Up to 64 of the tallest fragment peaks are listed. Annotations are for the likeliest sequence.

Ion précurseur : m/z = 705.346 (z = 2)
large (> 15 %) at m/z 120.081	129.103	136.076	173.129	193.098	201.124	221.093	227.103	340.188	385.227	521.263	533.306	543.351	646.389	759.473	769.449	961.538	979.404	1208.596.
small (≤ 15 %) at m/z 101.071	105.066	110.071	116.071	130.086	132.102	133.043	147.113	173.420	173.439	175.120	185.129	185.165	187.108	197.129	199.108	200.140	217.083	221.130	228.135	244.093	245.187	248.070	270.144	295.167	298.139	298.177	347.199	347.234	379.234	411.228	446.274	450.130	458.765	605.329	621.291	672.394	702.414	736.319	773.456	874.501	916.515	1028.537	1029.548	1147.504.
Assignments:
mz,ion
132.102,y1 +L
245.187,y2 +L
621.291,b5
736.319,b6 +D
979.404,b8 +QD
1147.504,b10-H2O
101.071,imm. Q
136.076,imm. Y
Leading candidate: KYEAEDQDVSLL (prob. 80%)
Precursor neutral mass: 1408.677 Da

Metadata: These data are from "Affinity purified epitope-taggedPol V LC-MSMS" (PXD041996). Sample: Arabidopsis thaliana. Sample details: strain: T87 cell line; material: cultured cells; genotype: stably expressing 3xFLAG-10xHis-NRPE1 and GFP; extract: anti-FLAG affinity purified Pol V complex; medium: JPL3 medium. Peptides were produced with trypsin as the protease. Mass spectrometer Q Exactive, fragmentation HCD.